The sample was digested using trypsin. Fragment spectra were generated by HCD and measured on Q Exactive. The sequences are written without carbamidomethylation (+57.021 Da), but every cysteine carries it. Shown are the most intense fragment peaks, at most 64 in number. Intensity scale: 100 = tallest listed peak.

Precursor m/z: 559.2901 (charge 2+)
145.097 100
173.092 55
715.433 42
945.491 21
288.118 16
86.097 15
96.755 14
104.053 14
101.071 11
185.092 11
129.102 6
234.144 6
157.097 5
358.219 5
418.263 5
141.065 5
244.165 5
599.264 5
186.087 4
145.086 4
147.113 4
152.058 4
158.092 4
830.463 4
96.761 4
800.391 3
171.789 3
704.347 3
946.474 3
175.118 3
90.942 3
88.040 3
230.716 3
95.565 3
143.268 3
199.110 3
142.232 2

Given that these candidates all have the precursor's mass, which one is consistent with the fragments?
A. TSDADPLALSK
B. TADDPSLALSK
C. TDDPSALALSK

B = TADDPSLALSK. How many b and y ions does each candidate match? 3 for A, 9 for B and 3 for C.

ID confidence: high, 99%
Assignments:
- 86.097: L/I immonium
- 88.040: D immonium
- 129.102: y(1)-H2O
- 145.097: a(2)
- 147.113: y(1)
- 157.097: internal-PS-CO
- 173.092: b(2)
- 185.092: internal-PS
- 234.144: y(2)
- 288.118: b(3)
- 358.219: y(7)^2+
- 418.263: y(4)
- 715.433: y(7)
- 830.463: y(8)
- 945.491: y(9)